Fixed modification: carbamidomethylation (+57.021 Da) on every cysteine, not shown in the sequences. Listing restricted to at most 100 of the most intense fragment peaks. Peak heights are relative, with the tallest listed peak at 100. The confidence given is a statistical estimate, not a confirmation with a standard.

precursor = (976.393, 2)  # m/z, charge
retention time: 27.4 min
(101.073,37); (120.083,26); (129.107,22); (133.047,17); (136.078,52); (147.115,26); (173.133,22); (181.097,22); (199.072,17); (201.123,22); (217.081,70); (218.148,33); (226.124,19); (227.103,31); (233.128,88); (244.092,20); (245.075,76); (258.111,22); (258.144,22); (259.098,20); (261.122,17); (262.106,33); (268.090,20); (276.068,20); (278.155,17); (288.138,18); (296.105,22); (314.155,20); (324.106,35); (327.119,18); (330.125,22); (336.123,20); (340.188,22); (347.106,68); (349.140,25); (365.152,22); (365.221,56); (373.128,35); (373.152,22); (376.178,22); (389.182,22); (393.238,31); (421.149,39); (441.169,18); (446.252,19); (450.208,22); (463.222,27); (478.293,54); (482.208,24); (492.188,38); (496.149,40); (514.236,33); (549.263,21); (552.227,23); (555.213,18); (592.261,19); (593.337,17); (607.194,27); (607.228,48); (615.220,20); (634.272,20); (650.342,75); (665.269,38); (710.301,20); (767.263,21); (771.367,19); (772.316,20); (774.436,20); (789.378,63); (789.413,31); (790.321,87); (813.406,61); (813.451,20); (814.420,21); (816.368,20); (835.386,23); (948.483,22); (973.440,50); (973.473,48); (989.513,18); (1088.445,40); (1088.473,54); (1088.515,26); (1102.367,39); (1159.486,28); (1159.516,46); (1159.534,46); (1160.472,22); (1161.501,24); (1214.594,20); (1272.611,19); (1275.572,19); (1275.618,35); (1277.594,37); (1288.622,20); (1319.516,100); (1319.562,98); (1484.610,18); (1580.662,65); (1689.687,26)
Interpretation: DEQPYCADCYGDLFAK (99%)
Modified residues: only the fixed ones | Calculated monoisotopic mass: 1950.7764 Da | Share of listed intensity explained: 30% | Bond coverage: 12 of 15 | Precursor neutral mass: 1950.771 Da | Residues the ladder does not order: D1-E2, P4-Y5, D12-L13
Assignments:
120.08  imm(F)
136.08  imm(Y)
147.12  y1
201.12  y2-NH3
217.08  a2
218.15  y2
245.08  b2
365.22  y3
389.18  int(QPY)
492.19  int(PYCA)
496.15  int(DCYG)
593.34  y5
650.34  y6
790.32  y13^2+
813.41  y7
973.44  y8
1088.47  y9
1159.52  y10
1319.56  y11
1689.69  y14-H2O

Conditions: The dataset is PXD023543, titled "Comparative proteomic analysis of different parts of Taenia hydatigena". Taxon: Taenia hydatigena. Proteolysis was carried out with trypsin. The instrument in this experiment was TripleTOF 5600.